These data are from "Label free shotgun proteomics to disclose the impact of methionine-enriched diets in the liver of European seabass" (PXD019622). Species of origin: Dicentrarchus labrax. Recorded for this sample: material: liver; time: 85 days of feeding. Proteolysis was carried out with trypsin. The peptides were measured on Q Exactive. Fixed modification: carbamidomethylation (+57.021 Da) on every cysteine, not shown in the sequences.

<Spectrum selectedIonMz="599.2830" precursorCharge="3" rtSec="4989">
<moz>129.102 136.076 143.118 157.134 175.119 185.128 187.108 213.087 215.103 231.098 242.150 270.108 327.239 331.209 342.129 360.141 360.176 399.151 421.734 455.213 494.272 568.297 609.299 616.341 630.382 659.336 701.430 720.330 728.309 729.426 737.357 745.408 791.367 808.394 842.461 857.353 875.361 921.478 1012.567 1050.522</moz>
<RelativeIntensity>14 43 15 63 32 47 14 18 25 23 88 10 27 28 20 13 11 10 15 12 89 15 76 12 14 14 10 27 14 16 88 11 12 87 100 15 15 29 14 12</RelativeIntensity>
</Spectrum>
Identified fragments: y1 +R = 175.119; y3 +GV = 331.209; y4 +Y = 494.272; y5 +D = 609.299; y6 +Q = 737.357; y7 +A = 808.394; y8 +L = 921.478; y9 +E = 1050.522; y14^2+ = 791.367; b2 +VD = 215.103; b8 = 875.361; y6-NH3 = 720.330; y6-H2O^2+ = 360.176; b7-H2O = 728.309; b8-H2O = 857.353; a2 = 187.108; internal-LA-CO = 157.134; internal-LA = 185.128; internal-TE-H2O = 213.087; internal-TE = 231.098; internal-TEE-H2O = 342.129; internal-TEE = 360.141; imm(Y) = 136.076
Matches:
#1 VDATEETELAQDYGVR, probability 99%
Modified residues: none | Calculated monoisotopic mass: 1794.8272 Da | Precursor error: -0.0 ppm | Bonds covered: 9 of 15 | Neutral mass: 1794.827 Da